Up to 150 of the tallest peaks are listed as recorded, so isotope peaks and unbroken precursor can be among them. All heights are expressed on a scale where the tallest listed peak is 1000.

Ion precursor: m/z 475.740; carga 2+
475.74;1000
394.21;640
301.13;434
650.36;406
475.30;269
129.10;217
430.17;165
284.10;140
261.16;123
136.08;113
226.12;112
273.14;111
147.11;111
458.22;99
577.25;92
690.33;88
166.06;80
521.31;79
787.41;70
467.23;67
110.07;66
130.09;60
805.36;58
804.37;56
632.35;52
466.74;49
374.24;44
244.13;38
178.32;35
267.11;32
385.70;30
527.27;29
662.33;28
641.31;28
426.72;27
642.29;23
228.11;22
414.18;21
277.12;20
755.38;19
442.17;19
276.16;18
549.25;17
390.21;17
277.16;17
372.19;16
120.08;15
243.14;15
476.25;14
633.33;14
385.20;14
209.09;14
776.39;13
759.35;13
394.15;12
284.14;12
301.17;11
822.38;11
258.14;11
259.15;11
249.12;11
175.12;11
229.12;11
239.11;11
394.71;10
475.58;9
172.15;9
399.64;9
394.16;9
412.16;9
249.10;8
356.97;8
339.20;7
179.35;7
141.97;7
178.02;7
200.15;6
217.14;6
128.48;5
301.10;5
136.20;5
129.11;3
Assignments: imm. H 110.07; imm. F 120.08; y1-H2O 129.10; y1-NH3 130.09; imm. Y 136.08; y1 147.11; int. HE-CO 239.11; y2-H2O 243.14; y2-NH3 244.13; int. EF-CO 249.12; y2 261.16; int. HE 267.11; a2 273.14; int. EF 277.12; b2 301.13; int. EFL-H2O 372.19; y3 374.24; y6-H2O++ 385.20; y6-NH3++ 385.70; int. EFL 390.21; y6++ 394.21; y6++ M+1 394.71; b3-H2O 412.16; int. HEF 414.18; b3 430.17; prec-H2O++ 466.74; prec-NH3++ 467.23; prec++ 475.74; prec++ M+1 476.25; y4 521.31; int. HEFL 527.27; a4 549.25; b4 577.25; y5-H2O 632.35; y5-NH3 633.33; y5 650.36; a5 662.33; b5 690.33; y6 787.41; b6 804.37
Ranking:
* YHEFLNK - confident, 99%
Mods: none
Molecular formula: C45H63N11O12
Explained intensity: 78%
Measured neutral mass: 949.465 Da
Order not fixed by the main ion series: none

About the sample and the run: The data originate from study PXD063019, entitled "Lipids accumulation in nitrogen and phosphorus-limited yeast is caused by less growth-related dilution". Species listed for the study: Yarrowia lipolytica and Rhodotorula toruloides. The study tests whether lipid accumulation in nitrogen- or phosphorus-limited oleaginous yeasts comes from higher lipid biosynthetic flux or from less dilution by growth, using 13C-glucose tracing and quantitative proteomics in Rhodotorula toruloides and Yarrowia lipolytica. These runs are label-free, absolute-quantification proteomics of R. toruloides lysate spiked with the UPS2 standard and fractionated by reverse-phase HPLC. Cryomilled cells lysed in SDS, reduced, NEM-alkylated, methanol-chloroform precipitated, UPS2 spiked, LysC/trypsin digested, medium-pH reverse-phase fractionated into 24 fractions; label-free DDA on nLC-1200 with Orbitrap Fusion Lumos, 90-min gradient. Experimental condition: strain: IFO0880; material: cells; method: label-free data-dependent acquisition, Orbitrap Fusion Lumos. Proteolysis: trypsin. The spectra were recorded with HCD fragmentation.